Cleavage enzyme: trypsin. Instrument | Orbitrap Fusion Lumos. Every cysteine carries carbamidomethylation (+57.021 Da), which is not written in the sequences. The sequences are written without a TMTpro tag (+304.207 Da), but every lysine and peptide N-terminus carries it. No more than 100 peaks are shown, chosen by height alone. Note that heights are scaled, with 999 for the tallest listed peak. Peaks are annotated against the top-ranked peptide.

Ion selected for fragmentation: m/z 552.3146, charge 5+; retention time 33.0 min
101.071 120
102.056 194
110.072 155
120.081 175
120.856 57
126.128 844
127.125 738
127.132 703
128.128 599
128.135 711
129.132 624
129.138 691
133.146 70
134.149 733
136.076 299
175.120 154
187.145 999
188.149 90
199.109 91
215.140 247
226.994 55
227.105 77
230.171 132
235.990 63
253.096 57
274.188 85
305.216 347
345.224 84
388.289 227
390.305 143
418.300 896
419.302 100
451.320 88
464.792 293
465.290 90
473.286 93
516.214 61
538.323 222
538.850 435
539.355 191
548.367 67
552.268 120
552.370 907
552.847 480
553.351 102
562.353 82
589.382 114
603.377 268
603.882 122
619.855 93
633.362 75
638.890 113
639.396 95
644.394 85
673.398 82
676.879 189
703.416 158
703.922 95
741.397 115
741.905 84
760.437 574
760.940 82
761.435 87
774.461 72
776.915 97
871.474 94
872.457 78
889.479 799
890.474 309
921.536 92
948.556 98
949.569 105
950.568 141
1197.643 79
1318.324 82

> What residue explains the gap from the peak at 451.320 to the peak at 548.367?
A gap of 97.047 fits proline (P), residue mass 97.053.

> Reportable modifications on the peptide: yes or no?
No, there is none to report.

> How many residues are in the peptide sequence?
Length: 15 residues.

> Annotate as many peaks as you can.
y1 (451.320), y2 (548.367), y5^2 (464.792), y6^2 (538.323), y7^2 (619.855), y8^2 (676.879), y9^2 (741.397), y10^2 (776.915), b1 (418.300), b3 (644.394), b4^2 (538.850), b5^2 (603.377), b6^2 (638.890), b7^2 (703.416), b8^2 (760.437), a1 (390.305), int. PE-28 (199.109), int. PE (227.105), int. EK (562.353), E immonium (102.056), H immonium (110.072), F immonium (120.081), Y immonium (136.076), whole tag (305.216), reporter ion (126.128), reporter ion (127.125), reporter ion (127.132), reporter ion (128.128), reporter ion (128.135), reporter ion (129.132), reporter ion (129.138), reporter ion (133.146), reporter ion (134.149), b1 M+1 (419.302), y5^2 M+1 (465.290), b4^2 M+1 (539.355), b5^2 M+1 (603.882), b6^2 M+1 (639.396), b7^2 M+1 (703.922), y9^2 M+1 (741.905), b8^2 M+1 (760.940)

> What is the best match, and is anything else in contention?
LPEKEAENYFHSRPK
ID confidence: 90%
Lower-ranked matches: none

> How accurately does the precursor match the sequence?
The mass error is -2.4 ppm, as the calculated m/z is 552.3159.